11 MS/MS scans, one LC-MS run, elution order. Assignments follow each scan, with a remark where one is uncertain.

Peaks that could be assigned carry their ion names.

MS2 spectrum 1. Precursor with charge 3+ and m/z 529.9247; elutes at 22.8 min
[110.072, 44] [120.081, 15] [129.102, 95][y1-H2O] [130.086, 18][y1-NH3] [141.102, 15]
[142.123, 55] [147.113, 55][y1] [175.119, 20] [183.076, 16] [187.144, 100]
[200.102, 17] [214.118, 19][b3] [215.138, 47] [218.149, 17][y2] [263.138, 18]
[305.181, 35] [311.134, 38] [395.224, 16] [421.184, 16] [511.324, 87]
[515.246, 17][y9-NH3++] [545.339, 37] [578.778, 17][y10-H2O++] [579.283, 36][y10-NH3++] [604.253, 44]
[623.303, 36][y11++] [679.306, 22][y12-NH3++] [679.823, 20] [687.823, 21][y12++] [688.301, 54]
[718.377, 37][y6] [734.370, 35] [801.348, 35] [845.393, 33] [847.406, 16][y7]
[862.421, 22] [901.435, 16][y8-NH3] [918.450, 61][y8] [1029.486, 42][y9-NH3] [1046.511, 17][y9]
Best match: GGVEAQQAENEEKAK (0.99)
Protein's organism: Saccharomyces cerevisiae

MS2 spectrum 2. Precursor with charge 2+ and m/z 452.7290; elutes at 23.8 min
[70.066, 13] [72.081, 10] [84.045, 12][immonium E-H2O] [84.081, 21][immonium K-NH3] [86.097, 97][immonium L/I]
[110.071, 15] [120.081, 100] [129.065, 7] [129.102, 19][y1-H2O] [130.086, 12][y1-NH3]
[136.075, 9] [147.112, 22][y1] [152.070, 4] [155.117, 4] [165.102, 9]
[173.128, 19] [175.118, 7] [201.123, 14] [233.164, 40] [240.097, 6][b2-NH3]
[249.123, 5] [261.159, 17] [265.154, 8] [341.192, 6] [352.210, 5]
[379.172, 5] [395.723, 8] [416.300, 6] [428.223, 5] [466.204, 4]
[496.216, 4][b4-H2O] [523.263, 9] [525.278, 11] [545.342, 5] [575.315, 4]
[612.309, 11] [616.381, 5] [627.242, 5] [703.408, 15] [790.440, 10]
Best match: QQEQMLK (0.60)

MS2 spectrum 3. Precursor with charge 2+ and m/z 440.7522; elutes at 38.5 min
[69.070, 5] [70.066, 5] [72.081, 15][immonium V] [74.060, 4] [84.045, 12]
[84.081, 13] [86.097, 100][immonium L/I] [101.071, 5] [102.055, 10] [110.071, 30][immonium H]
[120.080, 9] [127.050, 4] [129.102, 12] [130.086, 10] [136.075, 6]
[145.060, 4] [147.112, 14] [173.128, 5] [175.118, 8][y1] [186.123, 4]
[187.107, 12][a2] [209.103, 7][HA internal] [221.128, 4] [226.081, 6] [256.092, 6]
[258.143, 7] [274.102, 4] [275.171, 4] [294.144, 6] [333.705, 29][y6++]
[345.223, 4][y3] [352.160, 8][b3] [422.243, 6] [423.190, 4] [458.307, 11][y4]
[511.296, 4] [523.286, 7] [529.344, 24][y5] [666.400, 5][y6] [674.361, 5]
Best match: DVHAIGIR (0.99)

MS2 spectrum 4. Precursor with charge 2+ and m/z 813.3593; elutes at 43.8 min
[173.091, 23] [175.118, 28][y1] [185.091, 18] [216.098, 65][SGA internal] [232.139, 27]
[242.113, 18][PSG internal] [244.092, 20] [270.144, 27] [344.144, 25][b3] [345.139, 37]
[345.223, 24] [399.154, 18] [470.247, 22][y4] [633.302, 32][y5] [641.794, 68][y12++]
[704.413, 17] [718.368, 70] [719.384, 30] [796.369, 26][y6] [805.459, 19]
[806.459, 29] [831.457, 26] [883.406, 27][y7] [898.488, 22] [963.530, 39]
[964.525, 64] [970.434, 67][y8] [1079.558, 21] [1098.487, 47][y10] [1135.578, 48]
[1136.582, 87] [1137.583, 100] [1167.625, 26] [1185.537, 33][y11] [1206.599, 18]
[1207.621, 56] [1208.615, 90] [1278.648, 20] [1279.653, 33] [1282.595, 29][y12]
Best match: LDDPSGASSYYASHR (0.99)
Protein's organism: Saccharomyces cerevisiae

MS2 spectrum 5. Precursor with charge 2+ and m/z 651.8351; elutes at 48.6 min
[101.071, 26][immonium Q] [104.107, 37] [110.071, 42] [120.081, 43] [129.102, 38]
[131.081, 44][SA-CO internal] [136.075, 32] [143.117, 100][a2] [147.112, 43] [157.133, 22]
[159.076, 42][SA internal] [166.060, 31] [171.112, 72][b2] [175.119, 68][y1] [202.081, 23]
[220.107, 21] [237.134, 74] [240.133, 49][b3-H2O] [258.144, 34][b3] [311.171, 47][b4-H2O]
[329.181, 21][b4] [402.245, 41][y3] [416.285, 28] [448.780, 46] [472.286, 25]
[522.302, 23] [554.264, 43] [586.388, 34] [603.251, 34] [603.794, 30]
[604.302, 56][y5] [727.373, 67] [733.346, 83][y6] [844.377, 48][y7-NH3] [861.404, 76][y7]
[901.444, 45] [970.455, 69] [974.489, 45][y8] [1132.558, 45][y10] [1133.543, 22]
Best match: AVSALQESDNLR (0.99)
Protein's organism: Saccharomyces cerevisiae

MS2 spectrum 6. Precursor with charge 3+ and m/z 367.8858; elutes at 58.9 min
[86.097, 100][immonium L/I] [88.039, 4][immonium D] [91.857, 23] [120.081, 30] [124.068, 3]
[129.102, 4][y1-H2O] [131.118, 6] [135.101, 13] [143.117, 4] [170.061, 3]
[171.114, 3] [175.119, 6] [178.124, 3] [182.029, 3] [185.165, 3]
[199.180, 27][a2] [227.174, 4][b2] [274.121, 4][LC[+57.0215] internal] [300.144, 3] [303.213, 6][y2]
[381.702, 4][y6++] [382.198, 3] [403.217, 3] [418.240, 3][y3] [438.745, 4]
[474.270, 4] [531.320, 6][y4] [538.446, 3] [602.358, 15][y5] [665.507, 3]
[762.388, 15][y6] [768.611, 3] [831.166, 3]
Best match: LLLC[+57.0215]ALDRK (0.99)
Protein's organism: Saccharomyces cerevisiae

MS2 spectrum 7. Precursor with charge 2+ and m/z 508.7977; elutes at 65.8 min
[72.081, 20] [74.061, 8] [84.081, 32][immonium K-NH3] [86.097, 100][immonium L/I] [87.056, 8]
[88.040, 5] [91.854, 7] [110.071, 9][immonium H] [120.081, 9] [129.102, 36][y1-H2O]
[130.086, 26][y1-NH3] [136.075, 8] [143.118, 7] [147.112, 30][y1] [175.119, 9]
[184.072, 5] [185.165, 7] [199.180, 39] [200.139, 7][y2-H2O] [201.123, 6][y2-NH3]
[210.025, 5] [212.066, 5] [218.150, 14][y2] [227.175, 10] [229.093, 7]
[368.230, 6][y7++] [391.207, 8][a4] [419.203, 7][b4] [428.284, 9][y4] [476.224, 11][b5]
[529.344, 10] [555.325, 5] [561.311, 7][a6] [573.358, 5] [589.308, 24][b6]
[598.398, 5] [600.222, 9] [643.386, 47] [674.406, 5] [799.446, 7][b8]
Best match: [-17.0265]-QLGHGLPLAK (0.99)
Protein's organism: Saccharomyces cerevisiae

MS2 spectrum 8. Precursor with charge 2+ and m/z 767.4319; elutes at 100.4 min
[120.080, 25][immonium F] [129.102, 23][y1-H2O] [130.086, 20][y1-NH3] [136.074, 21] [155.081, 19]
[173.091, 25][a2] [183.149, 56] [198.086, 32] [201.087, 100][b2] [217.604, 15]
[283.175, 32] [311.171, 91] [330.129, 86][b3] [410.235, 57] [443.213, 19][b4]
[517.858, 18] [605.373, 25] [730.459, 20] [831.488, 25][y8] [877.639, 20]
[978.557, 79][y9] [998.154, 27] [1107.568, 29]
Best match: AEELIFTSVNLLGK (0.90)
Protein's organism: Saccharomyces cerevisiae

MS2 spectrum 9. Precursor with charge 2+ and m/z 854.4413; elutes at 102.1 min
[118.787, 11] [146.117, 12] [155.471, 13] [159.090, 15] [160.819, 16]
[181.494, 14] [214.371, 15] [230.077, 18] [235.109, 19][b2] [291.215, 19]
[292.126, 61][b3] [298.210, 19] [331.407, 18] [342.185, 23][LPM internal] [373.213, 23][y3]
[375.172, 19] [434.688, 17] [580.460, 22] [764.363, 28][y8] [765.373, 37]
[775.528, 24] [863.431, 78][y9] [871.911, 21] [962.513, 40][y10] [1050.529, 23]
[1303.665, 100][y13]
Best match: SFGLPMLVVGGGGYTPR (0.90)
Protein's organism: Saccharomyces cerevisiae

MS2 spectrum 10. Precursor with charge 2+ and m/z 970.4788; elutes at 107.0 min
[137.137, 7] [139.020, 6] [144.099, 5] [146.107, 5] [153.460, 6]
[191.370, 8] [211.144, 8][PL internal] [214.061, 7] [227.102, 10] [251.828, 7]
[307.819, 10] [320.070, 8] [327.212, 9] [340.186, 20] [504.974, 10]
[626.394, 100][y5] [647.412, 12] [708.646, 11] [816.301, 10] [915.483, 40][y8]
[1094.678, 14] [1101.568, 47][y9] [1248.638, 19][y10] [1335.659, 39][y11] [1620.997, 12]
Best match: LSEFQSFWSSDPLQIR (0.90)
Protein's organism: Saccharomyces cerevisiae

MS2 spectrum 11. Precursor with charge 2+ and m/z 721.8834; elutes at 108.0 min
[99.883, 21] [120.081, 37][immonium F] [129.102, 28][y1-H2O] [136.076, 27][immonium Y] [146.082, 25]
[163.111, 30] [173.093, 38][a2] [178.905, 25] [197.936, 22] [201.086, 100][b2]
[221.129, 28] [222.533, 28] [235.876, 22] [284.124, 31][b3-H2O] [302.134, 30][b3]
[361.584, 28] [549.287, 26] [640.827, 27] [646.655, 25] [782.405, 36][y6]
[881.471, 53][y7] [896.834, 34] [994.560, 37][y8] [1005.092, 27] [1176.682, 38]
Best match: AETFLVDYLMLK (0.90)
Protein's organism: Saccharomyces cerevisiae

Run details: Organism of origin: Saccharomyces cerevisiae. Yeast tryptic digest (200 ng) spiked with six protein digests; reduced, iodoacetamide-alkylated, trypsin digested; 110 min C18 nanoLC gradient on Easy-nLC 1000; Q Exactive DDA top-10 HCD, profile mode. Sample details: strain: S288c (ATCC 204508); material: tryptic digest of whole cells with spiked-in protein digests; spike-in mixture: sample 1. The proteins had been digested by trypsin. Instrument: Q Exactive; fragmentation: HCD.